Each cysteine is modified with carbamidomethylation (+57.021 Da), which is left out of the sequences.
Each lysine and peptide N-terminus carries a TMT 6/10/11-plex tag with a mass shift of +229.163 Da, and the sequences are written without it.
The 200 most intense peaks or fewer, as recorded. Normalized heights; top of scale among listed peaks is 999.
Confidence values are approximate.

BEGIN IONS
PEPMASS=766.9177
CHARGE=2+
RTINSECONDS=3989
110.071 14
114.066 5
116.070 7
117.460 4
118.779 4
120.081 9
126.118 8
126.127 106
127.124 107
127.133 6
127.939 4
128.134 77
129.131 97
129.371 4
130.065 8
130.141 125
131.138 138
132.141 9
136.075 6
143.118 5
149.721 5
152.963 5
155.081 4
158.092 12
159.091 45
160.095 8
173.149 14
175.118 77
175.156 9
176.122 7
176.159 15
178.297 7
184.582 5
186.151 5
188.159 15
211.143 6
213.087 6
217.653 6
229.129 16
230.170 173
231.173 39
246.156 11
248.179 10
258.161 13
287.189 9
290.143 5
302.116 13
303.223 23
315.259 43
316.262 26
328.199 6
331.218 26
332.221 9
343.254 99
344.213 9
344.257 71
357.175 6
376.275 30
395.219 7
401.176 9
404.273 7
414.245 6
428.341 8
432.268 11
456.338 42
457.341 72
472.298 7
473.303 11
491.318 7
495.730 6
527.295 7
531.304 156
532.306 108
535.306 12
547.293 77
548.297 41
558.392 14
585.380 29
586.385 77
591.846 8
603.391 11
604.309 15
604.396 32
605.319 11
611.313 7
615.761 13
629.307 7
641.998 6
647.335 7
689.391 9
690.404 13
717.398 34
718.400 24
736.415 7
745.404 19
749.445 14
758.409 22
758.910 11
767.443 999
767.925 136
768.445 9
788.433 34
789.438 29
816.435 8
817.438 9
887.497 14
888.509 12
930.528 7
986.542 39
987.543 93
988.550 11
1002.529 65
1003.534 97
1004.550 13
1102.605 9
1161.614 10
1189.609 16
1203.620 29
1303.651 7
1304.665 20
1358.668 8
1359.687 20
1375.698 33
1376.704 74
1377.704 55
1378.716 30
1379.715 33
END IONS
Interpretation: TTDGLAVDWVAR 0.99
PTMs: only the fixed ones
Theoretical neutral mass: 1531.8197 Da
Error: +0.7 ppm
Cleavages seen: 10 of 11
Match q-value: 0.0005
Observed mass: 1531.821 Da
Identified fragments: 126.12 [reporter], 126.13 [reporter], 127.12 [reporter], 127.13 [reporter], 128.13 [reporter], 129.13 [reporter], 130.14 [reporter], 131.14 [reporter], 132.14 [reporter iso1], 158.09 [y1-NH3], 159.09 [Imm-W], 160.10 [Imm-W iso1], 175.12 [y1], 176.12 [y1 iso1], 229.13 [y2-NH3], 230.17 [whole tag], 231.17 [whole tag iso1], 246.16 [y2], 303.22 [a1], 328.20 [y3-NH3], 331.22 [b1], 332.22 [b1 iso1], 357.18 [int(DGLA)], 404.27 [a2], 432.27 [b2], 531.30 [y4], 532.31 [y4 iso1], 547.29 [b3], 548.30 [b3 iso1], 604.31 [b4], 629.31 [y5-NH3], 717.40 [b5], 718.40 [b5 iso1], 745.40 [y6], 758.41 [precursor-NH3 2+], 758.91 [precursor-NH3 2+ iso1], 788.43 [b6], 789.44 [b6 iso1], 816.44 [y7], 887.50 [b7], 986.54 [y9], 1002.53 [b8]

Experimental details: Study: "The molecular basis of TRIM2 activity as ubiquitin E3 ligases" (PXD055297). Organisms in this study: Homo sapiens and Mus musculus. Sample details: method: TMT isobaric labelling, high pH reversed-phase fractionation, nanoLC-MS/MS DDA; fraction: fraction 10. Digest: trypsin. The data were collected using HCD fragmentation.